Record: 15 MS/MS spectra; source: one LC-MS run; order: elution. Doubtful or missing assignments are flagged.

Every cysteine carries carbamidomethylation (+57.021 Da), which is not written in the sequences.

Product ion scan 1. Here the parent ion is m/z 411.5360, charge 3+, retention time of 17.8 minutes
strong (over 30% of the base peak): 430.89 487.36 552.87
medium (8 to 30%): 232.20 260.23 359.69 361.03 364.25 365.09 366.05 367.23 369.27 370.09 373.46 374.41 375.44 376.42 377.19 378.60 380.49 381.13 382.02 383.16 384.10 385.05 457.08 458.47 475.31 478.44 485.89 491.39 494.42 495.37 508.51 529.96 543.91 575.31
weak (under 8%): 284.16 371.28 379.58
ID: CVIPCKNEGR (85%) / anything else (15%)
Molecular formula: C49H85N17O16S2; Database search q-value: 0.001; Organism: Drosophila melanogaster
Identified fragments:
- y8^2+, 487.36
- y7^2+, 430.89
- y2, 232.20
- b2, 260.23
- b9^2+, 529.96
- y4, 475.31

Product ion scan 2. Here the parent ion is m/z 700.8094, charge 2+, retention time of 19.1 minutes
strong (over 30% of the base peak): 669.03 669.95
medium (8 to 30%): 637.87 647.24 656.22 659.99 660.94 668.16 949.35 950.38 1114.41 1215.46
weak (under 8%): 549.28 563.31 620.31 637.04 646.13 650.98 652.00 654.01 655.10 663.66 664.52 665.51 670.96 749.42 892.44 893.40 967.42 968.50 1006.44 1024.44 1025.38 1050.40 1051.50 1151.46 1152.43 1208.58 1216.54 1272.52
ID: unidentified

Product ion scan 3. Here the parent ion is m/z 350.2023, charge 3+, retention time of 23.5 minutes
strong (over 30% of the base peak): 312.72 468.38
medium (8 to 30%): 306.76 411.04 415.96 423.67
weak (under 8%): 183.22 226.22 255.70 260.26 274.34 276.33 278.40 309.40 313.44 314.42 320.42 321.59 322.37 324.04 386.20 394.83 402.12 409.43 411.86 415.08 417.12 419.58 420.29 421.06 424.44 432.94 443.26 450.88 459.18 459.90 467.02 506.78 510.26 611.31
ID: LPQVTPHTR (65%) / anything else (35%)
Identified fragments:
- y8^3+, 312.72
- y8^2+, 468.38
- y7-H2O^2+ or y7-NH3^2+, 411.04
- y4^2+, 255.70
- y4, 510.26
- a2, 183.22

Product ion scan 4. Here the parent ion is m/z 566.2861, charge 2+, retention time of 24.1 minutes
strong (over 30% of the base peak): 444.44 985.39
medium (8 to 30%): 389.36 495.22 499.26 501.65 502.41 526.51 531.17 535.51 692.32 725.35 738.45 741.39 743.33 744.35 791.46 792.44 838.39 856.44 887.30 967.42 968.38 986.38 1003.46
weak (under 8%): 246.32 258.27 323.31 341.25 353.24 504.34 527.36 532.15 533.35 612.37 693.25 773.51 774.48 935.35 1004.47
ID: EDGGIRDIEK (95%)
Molecular formula: C46H78N14O19; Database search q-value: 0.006
Identified fragments:
- y8^2+, 444.44
- b9, 985.39
- b9-H2O, 967.42
- b7, 743.33
- b7-H2O, 725.35
- y8, 887.30
- b9 M+1, 986.38
- y3, 389.36
- b8-H2O, 838.39
- b8, 856.44
- b9-H2O M+1, 968.38
- b7 M+1, 744.35
- y2-H2O, 258.27
- y6, 773.51
- b4-H2O, 341.25
- y4, 504.34

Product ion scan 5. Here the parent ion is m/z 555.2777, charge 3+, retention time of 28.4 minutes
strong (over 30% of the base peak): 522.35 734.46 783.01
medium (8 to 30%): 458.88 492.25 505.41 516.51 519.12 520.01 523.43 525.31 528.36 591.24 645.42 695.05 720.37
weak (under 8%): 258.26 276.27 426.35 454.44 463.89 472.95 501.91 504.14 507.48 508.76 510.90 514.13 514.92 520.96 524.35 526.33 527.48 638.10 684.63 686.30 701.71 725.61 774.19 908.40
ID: VPVKNENYEVTDEK (98%)
Molecular formula: C72H114N18O27; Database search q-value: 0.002
Identified fragments:
- y13^3+, 522.35
- y13^2+, 783.01
- y12^2+, 734.46
- b12^2+, 695.05
- y5, 591.24
- y6, 720.37
- b9-H2O^2+, 528.36
- y4, 492.25
- y2, 276.27
- b8^2+, 472.95

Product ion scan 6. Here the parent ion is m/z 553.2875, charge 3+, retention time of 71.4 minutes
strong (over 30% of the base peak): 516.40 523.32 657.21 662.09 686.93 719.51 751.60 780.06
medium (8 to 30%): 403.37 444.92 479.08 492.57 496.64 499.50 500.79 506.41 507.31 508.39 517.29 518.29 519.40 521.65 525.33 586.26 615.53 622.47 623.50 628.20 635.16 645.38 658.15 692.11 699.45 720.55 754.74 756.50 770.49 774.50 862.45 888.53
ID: NKDIDALNEELQQK (90%)
Molecular formula: C69H116N20O27; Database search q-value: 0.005; Organism: Drosophila melanogaster
Identified fragments:
- y4, 516.40
- y5, 645.38
- b7, 770.49
- b13^2+ or y6-H2O, 756.50
- b9^2+, 507.31
- y3, 403.37
- y6, 774.50
- y7^2+, 444.92
- b5, 586.26
- y7, 888.53

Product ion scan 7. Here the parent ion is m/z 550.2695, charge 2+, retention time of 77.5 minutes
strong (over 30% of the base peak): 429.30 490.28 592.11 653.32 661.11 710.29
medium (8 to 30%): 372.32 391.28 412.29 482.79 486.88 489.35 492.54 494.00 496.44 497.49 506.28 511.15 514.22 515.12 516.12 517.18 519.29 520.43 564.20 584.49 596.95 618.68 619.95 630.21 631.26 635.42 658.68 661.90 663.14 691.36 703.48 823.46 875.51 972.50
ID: EFLGYVDEK (95%)
Molecular formula: C51H74N10O17; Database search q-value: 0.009; Organism: Drosophila melanogaster
Identified fragments:
- y6, 710.29
- y4, 490.28
- y5, 653.32
- b4-H2O, 429.30
- y3, 391.28
- y7, 823.46
- y7^2+, 412.29
- b6-H2O, 691.36

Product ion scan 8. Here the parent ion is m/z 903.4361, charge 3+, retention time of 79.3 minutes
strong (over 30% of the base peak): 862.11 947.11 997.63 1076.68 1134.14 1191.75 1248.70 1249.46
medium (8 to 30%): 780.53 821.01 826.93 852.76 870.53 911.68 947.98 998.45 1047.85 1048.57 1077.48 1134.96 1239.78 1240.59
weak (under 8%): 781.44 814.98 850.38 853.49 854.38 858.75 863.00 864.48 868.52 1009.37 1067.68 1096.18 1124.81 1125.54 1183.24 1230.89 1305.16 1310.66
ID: unassigned

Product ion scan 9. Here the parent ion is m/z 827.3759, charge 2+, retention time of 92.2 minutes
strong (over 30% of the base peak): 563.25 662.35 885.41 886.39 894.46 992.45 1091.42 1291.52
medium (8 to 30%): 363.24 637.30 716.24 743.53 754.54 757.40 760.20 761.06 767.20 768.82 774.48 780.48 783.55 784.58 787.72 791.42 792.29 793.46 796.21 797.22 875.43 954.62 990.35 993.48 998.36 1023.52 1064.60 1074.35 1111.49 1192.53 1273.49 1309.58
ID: MNVSNDVNFEELSR (45%) / anything else (55%)
Identified fragments:
- y7, 894.46
- y11, 1309.58
- y6, 780.48
- b7, 760.20

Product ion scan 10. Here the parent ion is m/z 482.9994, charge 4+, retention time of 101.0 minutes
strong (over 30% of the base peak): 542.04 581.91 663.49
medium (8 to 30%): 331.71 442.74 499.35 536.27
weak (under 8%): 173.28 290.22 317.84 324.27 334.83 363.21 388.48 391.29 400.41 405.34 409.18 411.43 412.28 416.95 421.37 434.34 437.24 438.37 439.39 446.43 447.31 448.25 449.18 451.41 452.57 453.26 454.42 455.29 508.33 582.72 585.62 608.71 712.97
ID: unassigned

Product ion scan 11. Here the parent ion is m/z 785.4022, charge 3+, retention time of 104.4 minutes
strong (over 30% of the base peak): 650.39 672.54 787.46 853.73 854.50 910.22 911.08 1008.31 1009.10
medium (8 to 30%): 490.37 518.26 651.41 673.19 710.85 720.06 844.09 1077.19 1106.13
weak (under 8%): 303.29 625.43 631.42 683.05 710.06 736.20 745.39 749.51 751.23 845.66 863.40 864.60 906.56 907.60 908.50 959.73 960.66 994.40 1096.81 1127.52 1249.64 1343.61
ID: EPIPVLPTVHYNMGGVPTNYR (90%)
Molecular formula: C107H164N28O30S; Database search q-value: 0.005; Organism: Drosophila melanogaster
Identified fragments:
- y15^2+, 853.73
- y16^2+, 910.22
- y18^2+, 1008.31
- y5, 650.39
- b5-H2O, 518.26
- b16-H2O^2+, 844.09
- y5 M+1, 651.41
- y8, 863.40
- y9, 994.40
- b12-NH3, 1343.61
- y6, 749.51
- y13-H2O^2+, 745.39
- b6-H2O, 631.42
- y17^2+, 959.73
- y19^3+, 710.06

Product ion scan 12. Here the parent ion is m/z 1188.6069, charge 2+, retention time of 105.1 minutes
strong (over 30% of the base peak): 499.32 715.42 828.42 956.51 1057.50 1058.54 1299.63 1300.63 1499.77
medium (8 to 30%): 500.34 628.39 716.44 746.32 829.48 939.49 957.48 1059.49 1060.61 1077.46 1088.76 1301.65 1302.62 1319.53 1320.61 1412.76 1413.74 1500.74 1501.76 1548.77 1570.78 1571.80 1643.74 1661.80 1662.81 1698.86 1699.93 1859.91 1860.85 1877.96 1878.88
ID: LSYGEQQASLEITQISEPINR (99%)
Molecular formula: C102H166N28O37; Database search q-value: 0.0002
Identified fragments:
- y9, 1057.50
- y11, 1299.63
- y6, 715.42
- y4, 499.32
- y9 M+1, 1058.54
- y7, 828.42
- y11 M+1, 1300.63
- y13, 1499.77
- y8, 956.51
- y14, 1570.78
- y13 M+1, 1500.74
- b17, 1877.96
- y14 M+1, 1571.80
- y12, 1412.76
- b17 M+1, 1878.88
- y6 M+1, 716.44
- b15, 1661.80
- b17-NH3, 1860.85
- y5, 628.39
- y7 M+1, 829.48
- b12, 1319.53
- y8 M+1, 957.48
- y8-NH3, 939.49
- y12 M+1, 1413.74
- y15, 1698.86
- b17-H2O, 1859.91
- b12 M+1, 1320.61
- y15 M+1, 1699.93
- b15-H2O, 1643.74
- b14, 1548.77
- y4 M+1, 500.34
- b10, 1077.46
- y19^2+, 1088.76

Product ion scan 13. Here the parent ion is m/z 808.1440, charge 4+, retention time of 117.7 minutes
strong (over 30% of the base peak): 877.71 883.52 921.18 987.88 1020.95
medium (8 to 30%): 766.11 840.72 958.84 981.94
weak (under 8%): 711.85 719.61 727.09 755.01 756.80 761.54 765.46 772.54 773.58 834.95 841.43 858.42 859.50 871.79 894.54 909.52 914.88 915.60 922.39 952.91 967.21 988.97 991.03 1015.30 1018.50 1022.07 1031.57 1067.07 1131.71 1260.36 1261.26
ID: AVVSLLQSGIEAEHEVDVFGMCPTHTSTSK (90%)
Molecular formula: C138H221N37O48S2; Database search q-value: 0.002
Identified fragments:
- y25^3+, 921.18
- y27^3+, 987.88
- y28^3+, 1020.95
- y24^3+, 883.52
- y23^3+ or y8-H2O, 840.72
- y26^3+ or y17-NH3^2+, 958.84
- y27-H2O^3+ or y27-NH3^3+, 981.94
- y23^2+, 1260.36
- y8, 858.42
- y7, 761.54
- y19^2+, 1067.07
- y17^2+, 967.21
- y9, 1018.50
- y8 M+1, 859.50

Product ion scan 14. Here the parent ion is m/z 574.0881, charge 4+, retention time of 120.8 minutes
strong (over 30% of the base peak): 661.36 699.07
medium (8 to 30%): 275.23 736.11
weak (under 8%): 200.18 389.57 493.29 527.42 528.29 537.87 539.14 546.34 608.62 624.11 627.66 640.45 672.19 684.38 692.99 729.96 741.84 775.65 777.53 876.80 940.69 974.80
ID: AQLTGSITKFDGALIHLIAPVK (90%)
Molecular formula: C106H177N27O29; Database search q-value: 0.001
Identified fragments:
- y20^3+, 699.07
- y19^3+, 661.36
- b2, 200.18

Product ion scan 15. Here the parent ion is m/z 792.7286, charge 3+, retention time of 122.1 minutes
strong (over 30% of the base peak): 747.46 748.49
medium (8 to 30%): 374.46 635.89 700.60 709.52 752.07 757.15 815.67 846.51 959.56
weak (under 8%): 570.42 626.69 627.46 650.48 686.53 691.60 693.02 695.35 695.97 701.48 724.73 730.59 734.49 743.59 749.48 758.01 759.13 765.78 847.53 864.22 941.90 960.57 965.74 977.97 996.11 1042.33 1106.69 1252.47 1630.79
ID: EDAM(+15.99)TNGHGIDLFIVPGVAFTR (90%)
Molecular formula: C105H162N28O33S; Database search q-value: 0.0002
Identified fragments:
- y7, 747.46
- y7 M+1, 748.49
- y8, 846.51
- b13-H2O^2+, 700.60
- b14-H2O^2+, 757.15
- b13^2+, 709.52
- y9, 959.56
- b15^2+, 815.67
- b12^2+, 635.89
- y7^2+, 374.46
- y8 M+1, 847.53
- y6, 650.48
- y9 M+1, 960.57
- b12-H2O, 1252.47
- b11-H2O^2+, 570.42
- y13^2+, 724.73
- y10, 1106.69
- b18^2+, 941.90
- b14^2+, 765.78
- b16^2+, 864.22

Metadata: The sample under study is from Drosophila melanogaster. The proteins underwent trypsin digestion. The peptide ions were fragmented by CID; the mass spectrometer was LTQ Orbitrap Velos. Low-resolution MS/MS; allow 0.5 m/z on fragment masses.